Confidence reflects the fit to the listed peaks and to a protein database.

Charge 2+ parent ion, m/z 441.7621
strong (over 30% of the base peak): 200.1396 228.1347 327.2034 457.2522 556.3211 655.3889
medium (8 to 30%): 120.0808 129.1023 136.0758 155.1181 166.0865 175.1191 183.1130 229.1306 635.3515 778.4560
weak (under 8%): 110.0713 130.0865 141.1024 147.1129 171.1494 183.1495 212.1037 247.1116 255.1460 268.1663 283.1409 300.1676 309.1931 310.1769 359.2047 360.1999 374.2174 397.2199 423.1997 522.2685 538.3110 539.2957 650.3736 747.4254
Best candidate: NLVVPGGAR (confident, 99%)
Formula: C38H67N13O11 | Precursor mass error: +1.5 ppm | Matched intensity: 73% | Bonds covered: 5 of 8 | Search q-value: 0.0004 | Observed mass: 881.510 Da | Residues the ladder does not order: N1-L2, G6-A8
Peak labels:
ion	m/z
y1	175.12
a2	200.14
PGG internal	212.10
b2	228.13
y5^2+	229.13
PGGA internal	283.14
b3-H2O	309.19
b3-NH3	310.18
b3	327.20
y4	360.20
y5	457.25
y6-NH3	539.30
y6	556.32
y7	655.39

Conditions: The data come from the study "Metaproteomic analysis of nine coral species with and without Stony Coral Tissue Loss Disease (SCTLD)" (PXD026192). Recorded for this sample: organism: Meandrina meandrites; material: coral nubbin (tissue with skeleton). The peptides result from digestion with trypsin. The peptides were measured on Orbitrap Fusion Lumos.